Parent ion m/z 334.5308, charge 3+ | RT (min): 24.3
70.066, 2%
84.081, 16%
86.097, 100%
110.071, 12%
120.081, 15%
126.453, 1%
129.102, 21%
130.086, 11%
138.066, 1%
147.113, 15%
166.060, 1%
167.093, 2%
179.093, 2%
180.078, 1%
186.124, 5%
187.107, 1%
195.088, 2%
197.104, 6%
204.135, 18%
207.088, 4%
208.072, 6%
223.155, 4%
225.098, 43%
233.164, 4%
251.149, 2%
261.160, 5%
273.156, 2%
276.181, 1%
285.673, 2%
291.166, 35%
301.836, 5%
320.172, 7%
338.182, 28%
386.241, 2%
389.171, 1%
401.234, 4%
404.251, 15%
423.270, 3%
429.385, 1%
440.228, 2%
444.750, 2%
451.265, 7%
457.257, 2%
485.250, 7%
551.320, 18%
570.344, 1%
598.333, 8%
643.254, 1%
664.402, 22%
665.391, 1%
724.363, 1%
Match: LSHIFLSGK - firm
Modifications: none
Elemental formula: C47H76N12O12
Precursor mass error: +0.0 ppm
Explained intensity: 92%
Bonds covered: 8 of 8
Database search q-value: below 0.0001
Species: Sordaria macrospora
Observed mass: 1000.571 Da
Matched peaks:
- 86.097: imm(L/I)
- 225.098: internal-SH
- 291.166: y3
- 338.182: b3
- 664.402: y6
- 129.102: y1-H2O
- 204.135: y2
- 551.320: y5
- 84.081: imm(K-NH3)
- 120.081: imm(F)
- 147.113: y1
- 404.251: y4
- 110.071: imm(H)
- 130.086: y1-NH3
- 598.333: b5
- 320.172: b3-H2O
- 485.250: internal-SHIF
- 451.265: b4
- 197.104: internal-SH-CO
- 261.160: internal-IF
- 186.124: y2-H2O
- 223.155: internal-HI-CO
- 401.234: y7++
- 207.088: internal-SH-H2O
- 233.164: internal-IF-CO
- 423.270: a4
- 444.750: y8++
- 273.156: y3-H2O
- 386.241: y4-H2O
- 251.149: internal-HI
- 187.107: y2-NH3

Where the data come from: The sample comes from Sordaria macrospora. Experimental condition: strain: R19027 (wild type); genotype: wild type; genome: PRJNA391581; material: mycelium; time: 7 days; medium: BMM liquid medium; method: trypsin digestion, pH 8. Proteins were cut into peptides with trypsin.